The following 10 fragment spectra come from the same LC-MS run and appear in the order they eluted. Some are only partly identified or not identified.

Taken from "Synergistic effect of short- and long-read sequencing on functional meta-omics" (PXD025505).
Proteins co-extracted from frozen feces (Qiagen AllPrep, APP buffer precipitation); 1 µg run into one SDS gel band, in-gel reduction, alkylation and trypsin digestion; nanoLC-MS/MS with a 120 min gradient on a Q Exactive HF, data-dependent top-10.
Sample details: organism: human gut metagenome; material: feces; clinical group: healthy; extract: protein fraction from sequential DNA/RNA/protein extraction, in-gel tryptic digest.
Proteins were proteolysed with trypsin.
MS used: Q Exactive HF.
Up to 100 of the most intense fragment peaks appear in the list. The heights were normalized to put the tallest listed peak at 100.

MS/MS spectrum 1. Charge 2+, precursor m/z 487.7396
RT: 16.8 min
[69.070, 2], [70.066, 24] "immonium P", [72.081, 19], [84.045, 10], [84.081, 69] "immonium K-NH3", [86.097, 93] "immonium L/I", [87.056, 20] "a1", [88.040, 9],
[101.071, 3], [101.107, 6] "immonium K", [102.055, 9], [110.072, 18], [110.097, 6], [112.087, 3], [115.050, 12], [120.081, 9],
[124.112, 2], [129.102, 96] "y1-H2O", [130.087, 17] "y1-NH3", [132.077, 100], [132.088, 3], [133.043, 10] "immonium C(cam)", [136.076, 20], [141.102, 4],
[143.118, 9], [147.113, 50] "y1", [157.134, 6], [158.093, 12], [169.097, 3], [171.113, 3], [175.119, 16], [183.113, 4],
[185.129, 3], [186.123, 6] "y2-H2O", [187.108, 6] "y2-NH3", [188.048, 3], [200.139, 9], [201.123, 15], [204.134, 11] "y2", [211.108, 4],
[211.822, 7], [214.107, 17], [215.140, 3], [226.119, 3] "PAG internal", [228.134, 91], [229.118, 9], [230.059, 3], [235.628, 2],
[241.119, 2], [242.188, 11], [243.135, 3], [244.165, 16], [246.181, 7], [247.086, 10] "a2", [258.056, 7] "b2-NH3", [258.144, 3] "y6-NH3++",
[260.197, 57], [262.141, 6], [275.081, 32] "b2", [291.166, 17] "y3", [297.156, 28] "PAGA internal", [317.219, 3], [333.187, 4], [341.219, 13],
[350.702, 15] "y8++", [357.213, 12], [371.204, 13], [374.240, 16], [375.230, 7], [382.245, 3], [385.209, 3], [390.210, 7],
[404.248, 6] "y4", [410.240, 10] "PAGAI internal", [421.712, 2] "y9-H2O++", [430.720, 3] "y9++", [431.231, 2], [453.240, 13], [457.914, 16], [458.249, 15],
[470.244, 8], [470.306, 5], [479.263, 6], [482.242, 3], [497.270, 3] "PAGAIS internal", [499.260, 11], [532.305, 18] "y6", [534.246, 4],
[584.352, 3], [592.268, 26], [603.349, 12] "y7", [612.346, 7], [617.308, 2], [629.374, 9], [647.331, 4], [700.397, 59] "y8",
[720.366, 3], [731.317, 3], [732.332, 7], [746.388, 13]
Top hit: NC(+57.02)PAGAISGK
Assignment confidence: 99%
Formula: C39H67N13O14S

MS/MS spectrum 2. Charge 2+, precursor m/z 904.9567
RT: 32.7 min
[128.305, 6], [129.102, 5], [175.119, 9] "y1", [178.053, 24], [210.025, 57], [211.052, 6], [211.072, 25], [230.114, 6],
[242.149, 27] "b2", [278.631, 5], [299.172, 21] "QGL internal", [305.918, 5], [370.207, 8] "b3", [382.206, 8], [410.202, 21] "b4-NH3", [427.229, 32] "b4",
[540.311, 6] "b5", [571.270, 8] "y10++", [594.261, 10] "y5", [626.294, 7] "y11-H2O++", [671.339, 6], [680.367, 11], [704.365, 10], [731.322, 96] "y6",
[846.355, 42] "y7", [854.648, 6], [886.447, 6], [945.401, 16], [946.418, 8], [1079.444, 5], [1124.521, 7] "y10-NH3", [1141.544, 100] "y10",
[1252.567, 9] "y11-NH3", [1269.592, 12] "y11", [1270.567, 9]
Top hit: LQQGLQPVVDHATC(+57.02)SR
Assignment confidence: 99%
Formula: C75H125N25O25S

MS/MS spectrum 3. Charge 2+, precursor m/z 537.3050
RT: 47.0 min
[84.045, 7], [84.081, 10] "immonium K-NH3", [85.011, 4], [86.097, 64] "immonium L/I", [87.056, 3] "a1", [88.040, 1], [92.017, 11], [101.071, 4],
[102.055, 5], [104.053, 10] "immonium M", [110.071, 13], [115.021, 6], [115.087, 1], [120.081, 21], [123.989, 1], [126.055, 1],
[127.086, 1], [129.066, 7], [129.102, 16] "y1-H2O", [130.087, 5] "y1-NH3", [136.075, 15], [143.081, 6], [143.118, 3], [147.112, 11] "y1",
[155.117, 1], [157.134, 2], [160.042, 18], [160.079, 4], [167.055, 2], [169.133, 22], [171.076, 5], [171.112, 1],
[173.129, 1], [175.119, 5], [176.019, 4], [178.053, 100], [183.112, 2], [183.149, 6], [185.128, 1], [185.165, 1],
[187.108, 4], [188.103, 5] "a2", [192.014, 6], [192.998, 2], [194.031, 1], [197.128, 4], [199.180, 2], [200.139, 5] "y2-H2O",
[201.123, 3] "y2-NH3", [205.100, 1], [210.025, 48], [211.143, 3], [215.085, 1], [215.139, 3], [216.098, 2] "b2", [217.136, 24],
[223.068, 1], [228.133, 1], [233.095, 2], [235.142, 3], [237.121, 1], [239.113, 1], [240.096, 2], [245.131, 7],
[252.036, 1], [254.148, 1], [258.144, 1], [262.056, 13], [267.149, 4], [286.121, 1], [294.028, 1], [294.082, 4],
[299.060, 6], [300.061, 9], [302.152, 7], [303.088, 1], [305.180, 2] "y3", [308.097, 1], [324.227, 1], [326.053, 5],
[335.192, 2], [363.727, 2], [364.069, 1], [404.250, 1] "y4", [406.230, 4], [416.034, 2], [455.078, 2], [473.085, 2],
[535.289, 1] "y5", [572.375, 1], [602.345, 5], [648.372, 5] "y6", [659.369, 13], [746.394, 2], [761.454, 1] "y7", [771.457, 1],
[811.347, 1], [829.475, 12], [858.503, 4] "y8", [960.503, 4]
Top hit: NTPILMVSAK
Assignment confidence: 50%
Runners-up: NTPIIMVSAK (prob. 50%)

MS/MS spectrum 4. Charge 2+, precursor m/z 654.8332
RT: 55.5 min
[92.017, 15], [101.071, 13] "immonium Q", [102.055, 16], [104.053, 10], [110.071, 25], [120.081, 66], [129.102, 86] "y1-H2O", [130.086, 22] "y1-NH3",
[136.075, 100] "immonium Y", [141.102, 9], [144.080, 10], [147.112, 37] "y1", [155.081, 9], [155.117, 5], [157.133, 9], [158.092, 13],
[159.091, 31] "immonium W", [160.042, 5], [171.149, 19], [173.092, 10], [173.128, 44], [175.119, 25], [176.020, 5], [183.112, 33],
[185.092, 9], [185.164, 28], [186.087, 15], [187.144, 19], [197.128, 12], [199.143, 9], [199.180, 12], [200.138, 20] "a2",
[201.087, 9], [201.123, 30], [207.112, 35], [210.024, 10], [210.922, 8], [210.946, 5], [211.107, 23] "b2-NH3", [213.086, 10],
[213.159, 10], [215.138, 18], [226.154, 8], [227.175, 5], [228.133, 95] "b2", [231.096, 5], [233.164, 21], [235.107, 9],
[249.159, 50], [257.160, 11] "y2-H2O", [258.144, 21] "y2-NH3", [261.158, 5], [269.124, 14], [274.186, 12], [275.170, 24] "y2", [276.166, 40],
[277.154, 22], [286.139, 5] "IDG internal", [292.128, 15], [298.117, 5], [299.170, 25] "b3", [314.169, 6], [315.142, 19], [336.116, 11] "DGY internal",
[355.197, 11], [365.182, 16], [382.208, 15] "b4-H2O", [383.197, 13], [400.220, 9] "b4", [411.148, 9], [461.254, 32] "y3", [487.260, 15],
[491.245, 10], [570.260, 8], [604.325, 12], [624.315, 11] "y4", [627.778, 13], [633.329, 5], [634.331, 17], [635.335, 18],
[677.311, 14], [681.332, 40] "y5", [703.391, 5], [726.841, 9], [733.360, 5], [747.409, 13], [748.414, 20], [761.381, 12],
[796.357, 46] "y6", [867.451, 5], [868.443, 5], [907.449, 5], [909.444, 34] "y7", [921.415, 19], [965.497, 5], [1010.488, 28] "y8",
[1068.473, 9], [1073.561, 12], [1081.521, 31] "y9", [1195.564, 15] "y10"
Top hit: INATIDGYWQK
Assignment confidence: 99%
Formula: C60H89N15O18

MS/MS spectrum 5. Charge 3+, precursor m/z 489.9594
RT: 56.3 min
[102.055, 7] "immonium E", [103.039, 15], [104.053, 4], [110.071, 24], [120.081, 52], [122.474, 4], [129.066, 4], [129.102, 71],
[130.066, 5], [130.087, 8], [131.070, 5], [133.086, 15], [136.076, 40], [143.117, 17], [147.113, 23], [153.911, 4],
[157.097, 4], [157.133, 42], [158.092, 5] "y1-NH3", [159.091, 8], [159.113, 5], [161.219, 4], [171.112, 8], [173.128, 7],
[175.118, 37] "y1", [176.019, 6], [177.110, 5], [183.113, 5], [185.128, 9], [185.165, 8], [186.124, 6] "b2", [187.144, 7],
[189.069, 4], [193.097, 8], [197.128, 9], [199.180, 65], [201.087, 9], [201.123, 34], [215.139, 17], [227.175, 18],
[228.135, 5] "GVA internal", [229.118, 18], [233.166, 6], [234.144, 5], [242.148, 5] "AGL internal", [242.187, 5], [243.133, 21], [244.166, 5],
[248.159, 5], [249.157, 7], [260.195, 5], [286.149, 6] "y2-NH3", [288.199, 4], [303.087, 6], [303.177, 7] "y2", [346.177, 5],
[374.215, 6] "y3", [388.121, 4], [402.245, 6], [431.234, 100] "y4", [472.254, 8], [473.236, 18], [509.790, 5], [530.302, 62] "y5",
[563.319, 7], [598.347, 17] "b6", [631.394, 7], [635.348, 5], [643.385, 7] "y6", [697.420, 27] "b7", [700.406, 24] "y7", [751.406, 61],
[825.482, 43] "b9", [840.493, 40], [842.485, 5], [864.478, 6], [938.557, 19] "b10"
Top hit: KGEILGVAGLVGAQR
Assignment confidence: 99%
Formula: C64H114N20O19

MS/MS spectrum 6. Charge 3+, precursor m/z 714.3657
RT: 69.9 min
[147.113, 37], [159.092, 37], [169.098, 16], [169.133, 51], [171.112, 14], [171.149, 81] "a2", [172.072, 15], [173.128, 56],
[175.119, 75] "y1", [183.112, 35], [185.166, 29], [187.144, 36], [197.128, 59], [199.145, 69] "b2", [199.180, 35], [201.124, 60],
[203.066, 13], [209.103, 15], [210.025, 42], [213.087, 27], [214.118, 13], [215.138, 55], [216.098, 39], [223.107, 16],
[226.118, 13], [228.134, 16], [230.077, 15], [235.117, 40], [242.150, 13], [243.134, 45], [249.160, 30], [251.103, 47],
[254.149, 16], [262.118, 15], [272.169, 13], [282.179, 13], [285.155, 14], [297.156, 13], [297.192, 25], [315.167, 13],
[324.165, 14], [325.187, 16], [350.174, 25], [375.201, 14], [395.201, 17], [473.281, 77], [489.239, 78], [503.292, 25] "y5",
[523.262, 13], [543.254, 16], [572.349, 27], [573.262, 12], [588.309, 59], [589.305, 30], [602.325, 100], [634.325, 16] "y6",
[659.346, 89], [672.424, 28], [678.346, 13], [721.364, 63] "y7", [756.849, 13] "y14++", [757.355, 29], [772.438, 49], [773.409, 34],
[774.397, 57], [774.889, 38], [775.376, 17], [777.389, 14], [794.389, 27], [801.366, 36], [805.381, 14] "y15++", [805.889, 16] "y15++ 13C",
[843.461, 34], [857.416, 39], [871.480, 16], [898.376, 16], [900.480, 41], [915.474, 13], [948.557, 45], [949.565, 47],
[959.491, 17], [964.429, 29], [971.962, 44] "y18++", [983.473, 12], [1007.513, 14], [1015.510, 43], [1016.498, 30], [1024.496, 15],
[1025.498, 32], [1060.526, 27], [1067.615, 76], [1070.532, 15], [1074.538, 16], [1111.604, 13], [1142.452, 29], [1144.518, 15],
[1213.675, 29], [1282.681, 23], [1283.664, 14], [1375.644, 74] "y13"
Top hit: VVVFSPHPDDDVISMGGTLR
Assignment confidence: 45%
Runners-up: VVVFSPHPDDDVISMGGTIR (prob. 45%)

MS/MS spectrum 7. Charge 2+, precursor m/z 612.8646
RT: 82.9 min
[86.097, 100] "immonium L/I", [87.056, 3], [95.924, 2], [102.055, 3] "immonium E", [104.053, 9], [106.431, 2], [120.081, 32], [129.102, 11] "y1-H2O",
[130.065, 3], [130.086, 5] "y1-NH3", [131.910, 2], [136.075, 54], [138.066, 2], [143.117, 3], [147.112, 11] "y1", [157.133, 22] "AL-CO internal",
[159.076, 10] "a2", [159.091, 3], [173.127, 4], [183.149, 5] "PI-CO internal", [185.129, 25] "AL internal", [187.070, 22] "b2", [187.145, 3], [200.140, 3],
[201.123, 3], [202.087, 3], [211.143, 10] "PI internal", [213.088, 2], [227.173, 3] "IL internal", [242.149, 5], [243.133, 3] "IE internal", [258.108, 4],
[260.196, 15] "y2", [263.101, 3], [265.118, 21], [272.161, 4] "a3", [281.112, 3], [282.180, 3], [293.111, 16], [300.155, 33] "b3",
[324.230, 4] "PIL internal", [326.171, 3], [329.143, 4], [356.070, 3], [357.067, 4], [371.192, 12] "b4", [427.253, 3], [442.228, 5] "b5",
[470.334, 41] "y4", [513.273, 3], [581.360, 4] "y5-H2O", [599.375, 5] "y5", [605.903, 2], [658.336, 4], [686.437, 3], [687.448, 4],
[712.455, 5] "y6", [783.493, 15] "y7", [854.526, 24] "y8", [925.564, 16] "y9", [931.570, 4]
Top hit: DALAAAIEPILK
Assignment confidence: 99%
Formula: C56H97N13O17

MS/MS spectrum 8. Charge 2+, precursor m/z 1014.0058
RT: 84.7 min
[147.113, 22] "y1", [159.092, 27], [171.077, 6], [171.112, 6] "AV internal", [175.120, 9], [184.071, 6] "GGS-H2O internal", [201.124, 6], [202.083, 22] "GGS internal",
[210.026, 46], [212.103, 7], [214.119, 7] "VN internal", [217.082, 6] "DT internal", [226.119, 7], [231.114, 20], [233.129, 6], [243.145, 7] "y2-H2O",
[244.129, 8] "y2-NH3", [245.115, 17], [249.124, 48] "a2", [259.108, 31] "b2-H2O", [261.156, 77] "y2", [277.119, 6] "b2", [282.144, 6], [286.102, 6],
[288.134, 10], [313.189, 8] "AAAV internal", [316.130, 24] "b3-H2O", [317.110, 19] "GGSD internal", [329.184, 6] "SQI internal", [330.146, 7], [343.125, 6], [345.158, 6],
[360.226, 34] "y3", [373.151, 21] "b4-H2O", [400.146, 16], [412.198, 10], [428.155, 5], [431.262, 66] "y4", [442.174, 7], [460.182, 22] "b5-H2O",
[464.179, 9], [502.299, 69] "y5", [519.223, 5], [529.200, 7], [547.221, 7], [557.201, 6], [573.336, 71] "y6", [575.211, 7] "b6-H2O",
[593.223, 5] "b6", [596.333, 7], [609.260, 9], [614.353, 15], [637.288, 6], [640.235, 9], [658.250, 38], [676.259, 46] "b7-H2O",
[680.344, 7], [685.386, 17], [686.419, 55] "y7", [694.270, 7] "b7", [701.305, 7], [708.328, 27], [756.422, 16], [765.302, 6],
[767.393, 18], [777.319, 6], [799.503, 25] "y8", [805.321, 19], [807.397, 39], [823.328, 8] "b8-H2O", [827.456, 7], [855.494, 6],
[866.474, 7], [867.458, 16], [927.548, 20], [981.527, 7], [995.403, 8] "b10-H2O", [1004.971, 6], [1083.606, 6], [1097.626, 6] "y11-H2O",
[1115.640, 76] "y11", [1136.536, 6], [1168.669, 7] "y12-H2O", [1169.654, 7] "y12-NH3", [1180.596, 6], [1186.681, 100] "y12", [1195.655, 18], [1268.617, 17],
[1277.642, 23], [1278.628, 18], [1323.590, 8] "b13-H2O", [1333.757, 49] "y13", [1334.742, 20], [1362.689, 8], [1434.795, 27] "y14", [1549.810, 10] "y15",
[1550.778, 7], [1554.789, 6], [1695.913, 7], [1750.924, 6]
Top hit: EFGGSDTFATSQILAAAVNK
Assignment confidence: 99%
Formula: C89H139N23O31

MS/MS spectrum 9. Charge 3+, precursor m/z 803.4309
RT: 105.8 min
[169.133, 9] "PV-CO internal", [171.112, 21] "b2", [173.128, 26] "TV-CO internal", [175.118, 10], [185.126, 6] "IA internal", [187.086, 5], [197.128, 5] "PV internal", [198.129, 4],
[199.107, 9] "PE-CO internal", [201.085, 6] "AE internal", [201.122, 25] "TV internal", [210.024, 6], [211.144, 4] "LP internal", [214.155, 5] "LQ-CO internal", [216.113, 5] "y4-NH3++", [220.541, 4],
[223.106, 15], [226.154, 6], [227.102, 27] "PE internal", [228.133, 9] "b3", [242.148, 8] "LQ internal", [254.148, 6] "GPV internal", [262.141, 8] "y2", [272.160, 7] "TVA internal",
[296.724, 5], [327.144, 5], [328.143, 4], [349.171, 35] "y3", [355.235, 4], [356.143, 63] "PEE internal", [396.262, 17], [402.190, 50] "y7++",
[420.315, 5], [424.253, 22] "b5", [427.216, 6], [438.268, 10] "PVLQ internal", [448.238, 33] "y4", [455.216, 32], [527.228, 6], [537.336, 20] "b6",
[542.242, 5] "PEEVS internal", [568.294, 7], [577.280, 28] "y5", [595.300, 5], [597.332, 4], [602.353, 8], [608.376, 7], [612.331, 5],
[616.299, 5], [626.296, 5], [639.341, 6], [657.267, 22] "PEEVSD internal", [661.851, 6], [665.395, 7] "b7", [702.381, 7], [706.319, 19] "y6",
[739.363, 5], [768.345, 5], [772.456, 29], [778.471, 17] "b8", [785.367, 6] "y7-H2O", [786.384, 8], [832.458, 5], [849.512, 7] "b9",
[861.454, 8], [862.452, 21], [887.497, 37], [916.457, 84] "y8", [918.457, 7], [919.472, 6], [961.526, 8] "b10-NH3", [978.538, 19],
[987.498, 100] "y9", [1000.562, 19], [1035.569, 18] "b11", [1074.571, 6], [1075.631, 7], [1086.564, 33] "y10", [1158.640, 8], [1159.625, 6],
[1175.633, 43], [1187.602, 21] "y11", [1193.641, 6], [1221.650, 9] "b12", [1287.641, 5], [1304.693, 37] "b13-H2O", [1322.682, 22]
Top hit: GLGPVLQIAEGWTVALPEEVSDK
Assignment confidence: 99%
Formula: C109H174N26O35

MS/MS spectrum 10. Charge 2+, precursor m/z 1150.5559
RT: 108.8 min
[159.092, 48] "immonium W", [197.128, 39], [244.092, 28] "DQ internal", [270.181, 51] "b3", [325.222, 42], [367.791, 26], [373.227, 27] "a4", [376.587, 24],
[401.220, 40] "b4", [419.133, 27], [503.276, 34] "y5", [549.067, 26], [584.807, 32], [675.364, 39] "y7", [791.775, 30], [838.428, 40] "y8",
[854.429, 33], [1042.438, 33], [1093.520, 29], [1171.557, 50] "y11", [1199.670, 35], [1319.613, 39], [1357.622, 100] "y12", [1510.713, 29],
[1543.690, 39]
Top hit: VLGMIDQWWDFAYTAGDAIK
Assignment confidence: 90%
Formula: C108H154N24O30S